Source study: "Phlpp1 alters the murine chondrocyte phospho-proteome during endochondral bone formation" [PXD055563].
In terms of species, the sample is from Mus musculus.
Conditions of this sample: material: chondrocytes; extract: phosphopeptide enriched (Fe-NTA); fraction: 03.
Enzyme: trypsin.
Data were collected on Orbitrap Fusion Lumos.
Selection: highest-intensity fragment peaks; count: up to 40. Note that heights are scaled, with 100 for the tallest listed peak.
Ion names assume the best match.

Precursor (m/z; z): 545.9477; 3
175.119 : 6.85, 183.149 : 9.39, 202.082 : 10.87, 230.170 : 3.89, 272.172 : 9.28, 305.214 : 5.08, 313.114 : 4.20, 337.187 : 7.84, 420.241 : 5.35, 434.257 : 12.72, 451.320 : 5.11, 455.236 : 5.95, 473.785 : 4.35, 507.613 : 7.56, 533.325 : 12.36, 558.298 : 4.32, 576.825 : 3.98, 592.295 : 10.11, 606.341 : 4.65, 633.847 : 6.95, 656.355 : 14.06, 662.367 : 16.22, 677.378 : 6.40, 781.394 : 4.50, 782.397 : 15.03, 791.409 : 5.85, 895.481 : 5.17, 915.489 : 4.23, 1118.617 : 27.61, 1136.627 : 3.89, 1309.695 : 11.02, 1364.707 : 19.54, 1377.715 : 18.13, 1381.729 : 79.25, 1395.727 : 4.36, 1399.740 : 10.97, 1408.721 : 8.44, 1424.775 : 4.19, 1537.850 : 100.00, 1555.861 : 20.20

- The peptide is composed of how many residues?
  Peptide length = 11 residues.

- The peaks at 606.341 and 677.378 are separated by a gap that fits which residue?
  Peak-to-peak difference 71.037; matches alanine (A), residue mass 71.037.

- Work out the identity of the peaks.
  1118.617: y_10-H3PO4
592.295: y_5-H3PO4
272.172: y_2
633.847: b_9-H3PO4++
175.119: y_1
677.378: b_4
455.236: y_4-H3PO4
420.241: b_1
305.214: tag ion
606.341: b_3
473.785: b_6++
576.825: b_8-H3PO4++

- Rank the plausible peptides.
  (tmtpro)-DSVALRHS(ph)NPR [0.99]

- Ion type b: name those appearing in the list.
  b1, b3, b4 and b6.

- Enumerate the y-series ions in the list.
  y1 and y2.

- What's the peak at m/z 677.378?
  Ion b_4 is the peak at m/z 677.378: the first 4 residues (DSVA), charge 1+.

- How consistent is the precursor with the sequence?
  Taking 545.9478 as the calculated m/z, the error equals -0.1 ppm.